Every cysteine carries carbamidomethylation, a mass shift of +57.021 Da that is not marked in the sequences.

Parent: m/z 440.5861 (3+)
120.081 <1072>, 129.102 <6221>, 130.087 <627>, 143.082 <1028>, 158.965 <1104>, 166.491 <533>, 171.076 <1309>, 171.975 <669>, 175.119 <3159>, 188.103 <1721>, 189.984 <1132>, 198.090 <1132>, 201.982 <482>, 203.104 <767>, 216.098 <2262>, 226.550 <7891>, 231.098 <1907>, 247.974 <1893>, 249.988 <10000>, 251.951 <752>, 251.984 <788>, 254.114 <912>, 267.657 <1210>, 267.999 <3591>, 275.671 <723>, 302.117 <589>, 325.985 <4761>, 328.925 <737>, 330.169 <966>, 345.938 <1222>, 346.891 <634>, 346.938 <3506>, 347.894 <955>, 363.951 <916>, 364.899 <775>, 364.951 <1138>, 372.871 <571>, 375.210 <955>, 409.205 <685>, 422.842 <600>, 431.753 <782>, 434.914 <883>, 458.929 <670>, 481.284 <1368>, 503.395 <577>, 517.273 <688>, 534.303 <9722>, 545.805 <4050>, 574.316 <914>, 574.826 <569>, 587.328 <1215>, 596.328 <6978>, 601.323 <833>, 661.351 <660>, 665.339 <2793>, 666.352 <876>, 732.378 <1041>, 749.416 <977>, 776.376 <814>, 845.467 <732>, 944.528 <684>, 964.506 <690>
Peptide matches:
#1 KTEVLAEAFRR - high, 99%
Calculated monoisotopic mass: 1318.7357 Da
Precursor error: +0.6 ppm
Intensity explained: 23%
Cleavages seen: 6 of 10
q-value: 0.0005
Source protein: RuvB-like helicase (FOMPIDRAFT_1060638, S8FN50)
Location: 122-132
Assignments: 175.119 (y1), 749.416 (y6), 375.210 (y6 2+), 431.753 (y7 2+), 481.284 (y8 2+), 545.805 (y9 2+), 596.328 (y10 2+), 661.351 (y5-NH3), 732.378 (y6-NH3), 845.467 (y7-NH3), 944.528 (y8-NH3), 587.328 (y10-H2O 2+), 434.914 (prec-NH3 3+), 330.169 (int(TEV)), 120.081 (Imm-F)

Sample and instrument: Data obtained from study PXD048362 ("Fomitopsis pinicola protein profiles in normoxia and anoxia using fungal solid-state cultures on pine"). Species: Fomitopsis pinicola. The peptides come from proteins digested with trypsin. Data were collected on Orbitrap Exploris 480.